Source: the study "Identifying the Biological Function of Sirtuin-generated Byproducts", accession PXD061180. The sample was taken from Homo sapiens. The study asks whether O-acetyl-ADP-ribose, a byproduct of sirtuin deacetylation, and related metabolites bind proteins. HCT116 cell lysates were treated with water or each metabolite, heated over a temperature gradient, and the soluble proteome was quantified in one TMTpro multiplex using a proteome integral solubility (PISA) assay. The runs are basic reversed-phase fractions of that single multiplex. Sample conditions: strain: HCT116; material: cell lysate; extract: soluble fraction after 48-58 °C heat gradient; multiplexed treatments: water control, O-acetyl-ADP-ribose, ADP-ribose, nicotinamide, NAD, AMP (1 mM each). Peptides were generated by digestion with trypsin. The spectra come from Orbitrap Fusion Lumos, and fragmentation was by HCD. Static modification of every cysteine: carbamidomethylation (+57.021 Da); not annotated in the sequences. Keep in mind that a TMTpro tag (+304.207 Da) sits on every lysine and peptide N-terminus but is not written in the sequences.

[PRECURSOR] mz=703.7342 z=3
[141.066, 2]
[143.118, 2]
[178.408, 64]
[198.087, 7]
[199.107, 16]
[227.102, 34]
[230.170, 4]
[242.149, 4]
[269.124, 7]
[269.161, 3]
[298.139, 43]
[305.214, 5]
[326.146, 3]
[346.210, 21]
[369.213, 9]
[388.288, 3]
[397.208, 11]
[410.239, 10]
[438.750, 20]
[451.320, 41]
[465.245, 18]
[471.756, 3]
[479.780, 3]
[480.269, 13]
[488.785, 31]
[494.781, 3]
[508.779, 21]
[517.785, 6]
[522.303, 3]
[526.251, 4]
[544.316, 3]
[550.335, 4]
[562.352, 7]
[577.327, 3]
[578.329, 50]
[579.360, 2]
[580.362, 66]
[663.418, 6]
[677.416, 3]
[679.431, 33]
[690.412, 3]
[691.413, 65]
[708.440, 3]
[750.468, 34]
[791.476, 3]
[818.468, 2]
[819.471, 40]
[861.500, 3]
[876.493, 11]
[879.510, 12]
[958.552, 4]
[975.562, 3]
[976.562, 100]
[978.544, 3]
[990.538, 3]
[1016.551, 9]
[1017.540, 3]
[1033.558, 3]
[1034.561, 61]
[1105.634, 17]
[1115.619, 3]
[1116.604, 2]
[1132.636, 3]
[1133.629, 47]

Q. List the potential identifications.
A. CLLQGTGVPEAVEK (firm)

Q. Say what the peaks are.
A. y1 (451.32), y2 (580.36), y3 (679.43), y4 (750.47), y5 (879.51), y6 (976.56), y6++ (488.79), b1 (465.25), b2 (578.33), b3 (691.41), b4 (819.47), b5 (876.49), b7 (1034.56), b8 (1133.63), y2-H2O (562.35), y5-H2O (861.50), y6-H2O (958.55), y6-H2O++ (479.78), y6-NH3++ (480.27), b7-H2O (1016.55), b7-NH3 (1017.54), b8-H2O (1115.62), b8-NH3 (1116.60), a2 (550.34), a3 (663.42), a4 (791.48), a8 (1105.63), int PE-CO (199.11), int PE (227.10), int LQ (242.15), int PEA (298.14), int VPEA (397.21), int PEAVE (526.25), tag ion (305.21)

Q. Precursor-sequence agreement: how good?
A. +0.5 ppm, based on a calculated m/z of 703.7338.